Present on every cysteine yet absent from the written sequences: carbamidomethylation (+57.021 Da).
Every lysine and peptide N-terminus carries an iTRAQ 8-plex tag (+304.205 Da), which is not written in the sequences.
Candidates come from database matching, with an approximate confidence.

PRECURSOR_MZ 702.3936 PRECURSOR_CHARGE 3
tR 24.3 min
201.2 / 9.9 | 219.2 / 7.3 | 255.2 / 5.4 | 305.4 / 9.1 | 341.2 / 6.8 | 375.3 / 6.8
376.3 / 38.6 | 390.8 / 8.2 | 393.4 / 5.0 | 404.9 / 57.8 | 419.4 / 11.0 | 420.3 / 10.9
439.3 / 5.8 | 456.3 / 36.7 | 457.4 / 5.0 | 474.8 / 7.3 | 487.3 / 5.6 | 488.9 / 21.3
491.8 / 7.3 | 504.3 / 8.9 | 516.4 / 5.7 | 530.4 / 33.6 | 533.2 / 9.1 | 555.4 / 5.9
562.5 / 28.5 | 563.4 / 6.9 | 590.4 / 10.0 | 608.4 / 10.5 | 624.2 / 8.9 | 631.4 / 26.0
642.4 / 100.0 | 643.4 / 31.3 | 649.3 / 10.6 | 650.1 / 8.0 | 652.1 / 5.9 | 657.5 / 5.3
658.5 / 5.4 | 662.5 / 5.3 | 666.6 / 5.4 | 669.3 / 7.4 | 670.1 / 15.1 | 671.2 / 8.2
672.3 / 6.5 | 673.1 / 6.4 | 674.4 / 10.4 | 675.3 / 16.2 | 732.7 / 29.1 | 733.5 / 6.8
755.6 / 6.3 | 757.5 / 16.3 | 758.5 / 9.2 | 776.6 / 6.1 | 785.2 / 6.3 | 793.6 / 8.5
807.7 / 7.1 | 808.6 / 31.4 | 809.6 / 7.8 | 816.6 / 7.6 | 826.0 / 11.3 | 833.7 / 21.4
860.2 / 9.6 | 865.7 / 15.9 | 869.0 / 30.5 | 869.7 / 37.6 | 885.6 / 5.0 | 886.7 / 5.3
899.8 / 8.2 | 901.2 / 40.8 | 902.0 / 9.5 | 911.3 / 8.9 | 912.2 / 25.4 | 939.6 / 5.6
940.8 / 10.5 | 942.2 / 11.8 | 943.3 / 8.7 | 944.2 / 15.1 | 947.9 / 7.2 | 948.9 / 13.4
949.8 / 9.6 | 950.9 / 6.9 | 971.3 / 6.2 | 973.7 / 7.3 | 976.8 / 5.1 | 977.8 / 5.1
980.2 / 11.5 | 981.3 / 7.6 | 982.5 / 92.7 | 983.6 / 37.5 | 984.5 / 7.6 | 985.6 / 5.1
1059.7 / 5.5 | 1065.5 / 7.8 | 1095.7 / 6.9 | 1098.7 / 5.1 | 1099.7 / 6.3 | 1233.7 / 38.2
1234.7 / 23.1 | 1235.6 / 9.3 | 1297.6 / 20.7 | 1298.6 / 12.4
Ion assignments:
456.3 y4
555.4 y5 +V
642.4 y6 +S
757.5 y7 +D
982.5 y9 +PQ
491.8 y9++
1297.6 y12 +PAM(ox)
649.3 y12++
376.3 b1 +A
808.6 b2 +K
404.9 b2++
976.8 b4 +PA
488.9 b4++
562.5 b5++ +M(ox)
675.3 b7++ +PQ
732.7 b8++ +D
826.0 b10++ +SV
255.2 y2-NH3
341.2 y3-H2O
439.3 y4-NH3
1095.7 a5
457.4 y4 13C
643.4 y6 13C
758.5 y7 13C
809.6 b2 13C
983.6 y9 13C
1298.6 y12 13C
Best hit: AKPAM(ox)PQDSVPSPR
Estimated confidence: high
PTMs: oxidation on M5
Chemical formula: C77[13C]14H153N25[15N]2O27S
Calculated monoisotopic mass: 2104.1560 Da
Precursor mass error: +1.4 ppm
Share of listed intensity explained: 45%
Bonds covered: 8 of 13
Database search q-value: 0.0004
From protein: ATP-citrate synthase (Acly, P16638)
Observed mass: 2104.159 Da

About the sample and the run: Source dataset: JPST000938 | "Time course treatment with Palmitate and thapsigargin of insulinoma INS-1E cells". Derived from Rattus rattus. Conditions of this sample: material: INS-1E insulinoma cells; strain: INS-1E. The digestion used trypsin. The fragmentation method was CID, and the measurements were made on LTQ Orbitrap Velos. MS2 resolution: low (0.5 m/z tolerance).